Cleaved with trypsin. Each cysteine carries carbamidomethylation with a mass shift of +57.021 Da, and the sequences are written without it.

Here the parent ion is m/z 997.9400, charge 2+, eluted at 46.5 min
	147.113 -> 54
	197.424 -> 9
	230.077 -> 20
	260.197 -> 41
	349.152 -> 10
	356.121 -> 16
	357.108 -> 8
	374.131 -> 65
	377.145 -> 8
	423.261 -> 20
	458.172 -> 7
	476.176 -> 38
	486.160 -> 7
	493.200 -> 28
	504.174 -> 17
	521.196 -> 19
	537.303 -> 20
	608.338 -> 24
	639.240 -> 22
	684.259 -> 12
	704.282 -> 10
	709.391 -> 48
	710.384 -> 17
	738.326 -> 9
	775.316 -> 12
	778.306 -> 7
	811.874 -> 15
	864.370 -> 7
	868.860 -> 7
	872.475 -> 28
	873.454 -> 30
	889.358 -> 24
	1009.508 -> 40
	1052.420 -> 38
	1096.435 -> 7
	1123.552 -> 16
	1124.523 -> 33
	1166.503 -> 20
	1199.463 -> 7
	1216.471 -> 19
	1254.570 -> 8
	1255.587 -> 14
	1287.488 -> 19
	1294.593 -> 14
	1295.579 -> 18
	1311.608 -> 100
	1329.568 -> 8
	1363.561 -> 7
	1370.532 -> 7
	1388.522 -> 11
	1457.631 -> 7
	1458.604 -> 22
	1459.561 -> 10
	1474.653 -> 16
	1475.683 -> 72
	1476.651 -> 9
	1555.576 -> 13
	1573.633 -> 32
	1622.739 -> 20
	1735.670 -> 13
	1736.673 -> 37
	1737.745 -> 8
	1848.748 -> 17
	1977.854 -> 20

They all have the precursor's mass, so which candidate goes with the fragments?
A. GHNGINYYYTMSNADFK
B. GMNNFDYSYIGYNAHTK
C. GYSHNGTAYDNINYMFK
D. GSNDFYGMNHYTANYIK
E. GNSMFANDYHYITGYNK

GSNDFYGMNHYTANYIK, labeled D. Matching the b and y ions to the spectrum gives 2 for A, 2 for B, 2 for C, 16 for D and 2 for E.

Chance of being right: 99%
Labelled peaks: 147.11 (y1) | 230.08 (internal-ND) | 260.20 (y2) | 349.15 (internal-ANY) | 356.12 (b4-H2O) | 357.11 (b4-NH3) | 374.13 (b4) | 377.15 (internal-NDF) | 423.26 (y3) | 493.20 (a5) | 504.17 (b5-NH3) | 521.20 (b5) | 537.30 (y4) | 608.34 (y5) | 684.26 (b6) | 709.39 (y6) | 778.31 (b14-NH3^2+) | 1009.51 (y8) | 1123.55 (y9) | 1254.57 (y10) | 1294.59 (y11-NH3) | 1311.61 (y11) | 1370.53 (b12-NH3) | 1457.63 (y12-NH3) | 1474.65 (y12) | 1555.58 (b14-NH3) | 1735.67 (b15) | 1848.75 (b16)